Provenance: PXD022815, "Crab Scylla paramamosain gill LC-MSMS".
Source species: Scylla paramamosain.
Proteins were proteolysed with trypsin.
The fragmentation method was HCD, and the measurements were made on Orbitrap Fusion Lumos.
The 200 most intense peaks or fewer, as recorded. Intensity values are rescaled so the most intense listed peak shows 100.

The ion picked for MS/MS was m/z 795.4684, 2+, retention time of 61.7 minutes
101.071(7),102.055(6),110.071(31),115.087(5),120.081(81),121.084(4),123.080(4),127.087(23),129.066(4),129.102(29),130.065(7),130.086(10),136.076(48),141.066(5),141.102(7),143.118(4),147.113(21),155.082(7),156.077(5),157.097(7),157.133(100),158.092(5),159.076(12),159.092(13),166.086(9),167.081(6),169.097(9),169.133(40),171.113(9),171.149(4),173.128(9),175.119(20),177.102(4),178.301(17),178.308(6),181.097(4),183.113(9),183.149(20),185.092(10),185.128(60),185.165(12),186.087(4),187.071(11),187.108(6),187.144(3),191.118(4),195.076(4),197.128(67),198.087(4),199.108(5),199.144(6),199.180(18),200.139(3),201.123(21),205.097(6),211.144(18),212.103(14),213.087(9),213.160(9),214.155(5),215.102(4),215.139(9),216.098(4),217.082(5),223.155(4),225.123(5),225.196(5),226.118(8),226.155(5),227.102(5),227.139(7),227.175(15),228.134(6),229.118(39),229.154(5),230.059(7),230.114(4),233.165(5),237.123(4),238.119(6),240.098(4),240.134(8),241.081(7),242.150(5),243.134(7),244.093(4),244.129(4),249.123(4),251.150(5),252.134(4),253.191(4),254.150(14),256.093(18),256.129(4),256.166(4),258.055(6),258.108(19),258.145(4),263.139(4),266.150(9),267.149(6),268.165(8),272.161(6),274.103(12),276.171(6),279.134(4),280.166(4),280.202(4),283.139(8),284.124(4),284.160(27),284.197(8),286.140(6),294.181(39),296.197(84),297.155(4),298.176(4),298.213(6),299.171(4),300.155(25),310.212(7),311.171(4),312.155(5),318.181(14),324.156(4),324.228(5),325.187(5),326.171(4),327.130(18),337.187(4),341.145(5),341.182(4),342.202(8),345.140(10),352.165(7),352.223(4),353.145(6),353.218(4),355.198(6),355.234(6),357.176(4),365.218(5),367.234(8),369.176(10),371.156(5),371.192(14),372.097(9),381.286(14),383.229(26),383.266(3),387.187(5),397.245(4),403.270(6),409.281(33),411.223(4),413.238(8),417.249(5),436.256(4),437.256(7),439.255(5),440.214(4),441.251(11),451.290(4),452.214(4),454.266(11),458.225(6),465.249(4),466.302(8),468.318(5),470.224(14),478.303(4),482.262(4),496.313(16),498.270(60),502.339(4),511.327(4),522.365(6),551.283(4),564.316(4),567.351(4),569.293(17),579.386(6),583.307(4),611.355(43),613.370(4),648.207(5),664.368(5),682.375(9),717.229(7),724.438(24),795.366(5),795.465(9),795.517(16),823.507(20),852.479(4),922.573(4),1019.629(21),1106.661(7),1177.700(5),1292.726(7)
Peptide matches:
1) ALIDASPVVIIGFFK - 0.99
Modified residues: none | Chemical formula: C78H124N16O19 | Calculated mass: 1588.9229 Da | Mass error: -0.4 ppm | Share of listed intensity explained: 41% | Taxon: Scylla paramamosain
Peak annotations: 120.081 is Imm-F; 121.084 is Imm-F 13C; 129.102 is y1-18; 130.086 is y1-17; 147.113 is y1; 157.133 is a2; 185.128 is b2; 238.119 is ASP-18 internal; 256.093 is DAS-18 internal; 256.129 is ASP internal; 266.150 is SPV-18 internal; 274.103 is DAS internal; 276.171 is y2-18; 280.202 is b3-18; 284.160 is SPV internal; 284.197 is IIG internal; 294.181 is y2; 296.197 is PVV internal; 298.213 is b3; 300.155 is IDA internal; 318.181 is IGF internal; 342.202 is LID internal; 352.165 is GFF internal; 355.198 is ASPV internal; 371.156 is DASP internal; 383.229 is SPVV internal; 383.266 is VIIG internal; 387.187 is IDAS internal; 409.281 is PVVI internal; 413.238 is b4; 441.251 is y3; 465.249 is IGFF internal; 498.270 is y4; 522.365 is PVVII internal; 579.386 is PVVIIG internal; 611.355 is y5; 724.438 is y6; 795.465 is p^2; 823.507 is y7; 922.573 is y8; 1019.629 is y9; 1106.661 is y10; 1177.700 is y11; 1292.726 is y12